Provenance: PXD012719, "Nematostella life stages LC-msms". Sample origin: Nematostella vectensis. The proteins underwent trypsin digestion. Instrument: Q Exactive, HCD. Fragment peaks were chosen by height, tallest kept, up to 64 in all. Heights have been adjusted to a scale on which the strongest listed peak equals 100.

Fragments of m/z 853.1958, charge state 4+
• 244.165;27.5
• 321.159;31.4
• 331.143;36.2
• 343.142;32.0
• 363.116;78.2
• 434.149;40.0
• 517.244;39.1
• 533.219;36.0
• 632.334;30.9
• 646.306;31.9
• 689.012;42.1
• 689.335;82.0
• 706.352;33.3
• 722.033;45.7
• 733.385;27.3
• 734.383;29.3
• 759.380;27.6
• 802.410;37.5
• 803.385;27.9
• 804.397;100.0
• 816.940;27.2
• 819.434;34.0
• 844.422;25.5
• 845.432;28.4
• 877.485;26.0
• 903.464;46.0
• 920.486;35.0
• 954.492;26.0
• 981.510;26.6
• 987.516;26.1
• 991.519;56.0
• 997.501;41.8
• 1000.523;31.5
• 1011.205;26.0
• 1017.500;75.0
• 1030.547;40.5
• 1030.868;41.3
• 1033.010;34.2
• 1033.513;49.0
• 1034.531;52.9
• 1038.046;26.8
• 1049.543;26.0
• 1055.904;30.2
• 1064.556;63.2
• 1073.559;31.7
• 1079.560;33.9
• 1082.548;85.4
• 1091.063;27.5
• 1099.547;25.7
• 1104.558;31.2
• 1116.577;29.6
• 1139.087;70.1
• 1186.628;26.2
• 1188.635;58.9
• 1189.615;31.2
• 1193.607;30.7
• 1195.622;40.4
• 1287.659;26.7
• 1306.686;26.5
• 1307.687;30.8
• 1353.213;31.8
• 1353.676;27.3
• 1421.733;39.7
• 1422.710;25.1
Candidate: MAC[Carbamidomethyl]AVLLLDKAPTFHHMQVLVNTVK[Carbamidomethyl]QEMK
Certainty: 65%
Other contenders: none of these (prob. 35%)
Peak annotations: 1082.548 (b19(2+)) | 363.116 (b3) | 1017.500 (y8-NH3) | 1139.087 (b20(2+)) | 1188.635 (b21(2+)) | 1034.531 (y8) | 1033.513 (b18(2+) M+1) | 903.464 (b16(2+)) | 722.033 (b19(3+)) | 689.012 (b18(3+)) | 434.149 (b4) | 517.244 (y4-H2O) | 802.410 (y6-NH3) | 331.143 (int. C[Carbamidomethyl]AV) | 533.219 (b5) | 920.486 (y7) | 1033.010 (b18(2+)) | 819.434 (y6) | 646.306 (b6) | 1116.577 (y9-NH3) | 759.380 (b7) | 1287.659 (b23-NH3(2+)) | 1186.628 (b11)